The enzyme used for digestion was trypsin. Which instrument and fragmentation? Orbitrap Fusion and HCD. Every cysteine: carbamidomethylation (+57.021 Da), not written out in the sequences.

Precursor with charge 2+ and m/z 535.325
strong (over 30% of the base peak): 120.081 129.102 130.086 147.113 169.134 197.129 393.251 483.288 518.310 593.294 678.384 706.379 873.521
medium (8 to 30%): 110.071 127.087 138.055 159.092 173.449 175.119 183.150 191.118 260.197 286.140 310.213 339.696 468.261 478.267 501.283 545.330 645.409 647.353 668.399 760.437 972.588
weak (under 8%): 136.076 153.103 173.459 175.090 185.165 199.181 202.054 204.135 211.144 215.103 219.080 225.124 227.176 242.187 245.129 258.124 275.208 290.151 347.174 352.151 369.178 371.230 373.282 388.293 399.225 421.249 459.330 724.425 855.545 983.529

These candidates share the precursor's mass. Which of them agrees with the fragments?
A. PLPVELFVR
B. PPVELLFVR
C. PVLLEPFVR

Answer: C

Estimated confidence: secure, 99%
Ion assignments: 175.119 is y1, 518.310 is y4, 647.353 is y5, 760.437 is y6, 873.521 is y7, 972.588 is y8, 197.129 is b2, 310.213 is b3, 501.283 is y4-NH3, 169.134 is a2, 120.081 is Imm-F